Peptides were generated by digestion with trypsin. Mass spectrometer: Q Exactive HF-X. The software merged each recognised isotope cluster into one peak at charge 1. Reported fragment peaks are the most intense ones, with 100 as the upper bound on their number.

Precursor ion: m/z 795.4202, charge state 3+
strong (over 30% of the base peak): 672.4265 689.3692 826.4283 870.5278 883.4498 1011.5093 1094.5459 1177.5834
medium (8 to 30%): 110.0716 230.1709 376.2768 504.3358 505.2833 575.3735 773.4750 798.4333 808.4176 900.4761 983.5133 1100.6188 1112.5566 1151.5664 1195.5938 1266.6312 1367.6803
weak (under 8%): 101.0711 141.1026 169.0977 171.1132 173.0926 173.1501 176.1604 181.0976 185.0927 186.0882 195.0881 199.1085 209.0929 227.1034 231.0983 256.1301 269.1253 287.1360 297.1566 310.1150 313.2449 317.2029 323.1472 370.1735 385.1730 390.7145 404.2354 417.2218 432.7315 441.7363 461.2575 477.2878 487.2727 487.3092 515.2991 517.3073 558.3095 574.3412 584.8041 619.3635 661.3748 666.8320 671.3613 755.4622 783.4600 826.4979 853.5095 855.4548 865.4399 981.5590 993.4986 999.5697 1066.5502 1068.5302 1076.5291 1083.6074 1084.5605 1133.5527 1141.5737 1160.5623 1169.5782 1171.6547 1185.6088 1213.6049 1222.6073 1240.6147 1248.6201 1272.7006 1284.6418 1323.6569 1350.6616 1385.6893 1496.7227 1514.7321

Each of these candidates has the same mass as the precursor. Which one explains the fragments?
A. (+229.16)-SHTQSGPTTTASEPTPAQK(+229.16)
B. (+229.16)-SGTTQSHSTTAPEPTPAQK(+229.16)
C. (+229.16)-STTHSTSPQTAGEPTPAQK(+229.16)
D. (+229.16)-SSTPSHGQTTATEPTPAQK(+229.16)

(+229.16)-SSTPSHGQTTATEPTPAQK(+229.16), option D. The b and y ions that match come to 10 for A, 10 for B, 10 for C and 22 for D.

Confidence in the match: secure
Matched peaks: [(101.0711, "imm. Q"), (110.0716, "imm. H"), (141.1026, "int. PA-CO"), (169.0977, "int. PA"), (171.1132, "int. TP-CO"), (173.0926, "int. TA"), (181.0976, "int. TP-H2O"), (185.0927, "int. PS"), (186.0882, "int. GQ"), (195.0881, "int. HG"), (199.1085, "int. TP"), (209.0929, "int. EP-H2O"), (227.1034, "int. EP"), (230.1709, "whole tag"), (231.0983, "int. TE"), (269.1253, "int. GQT-H2O"), (287.1360, "int. GQT"), (297.1566, "int. PAQ"), (317.2029, "b1"), (323.1472, "int. HGQ"), (376.2768, "y1"), (404.2354, "b2"), (477.2878, "a3"), (487.2727, "b3-H2O"), (487.3092, "y2-NH3"), (504.3358, "y2"), (505.2833, "b3"), (575.3735, "y3"), (661.3748, "a5"), (671.3613, "b5-H2O"), (672.4265, "y4"), (689.3692, "b5"), (755.4622, "y5-H2O"), (773.4750, "y5"), (798.4333, "a6"), (808.4176, "b6-H2O"), (826.4283, "b6"), (855.4548, "a7"), (865.4399, "b7-H2O"), (870.5278, "y6"), (883.4498, "b7"), (981.5590, "y7-H2O"), (983.5133, "a8"), (993.4986, "b8-H2O"), (999.5697, "y7"), (1011.5093, "b8"), (1084.5605, "a9"), (1094.5459, "b9-H2O"), (1100.6188, "y8"), (1112.5566, "b9"), (1171.6547, "y9"), (1185.6088, "a10"), (1195.5938, "b10-H2O"), (1213.6049, "b10"), (1266.6312, "b11-H2O"), (1272.7006, "y10"), (1284.6418, "b11"), (1367.6803, "b12-H2O"), (1385.6893, "b12"), (1496.7227, "b13-H2O"), (1514.7321, "b13")]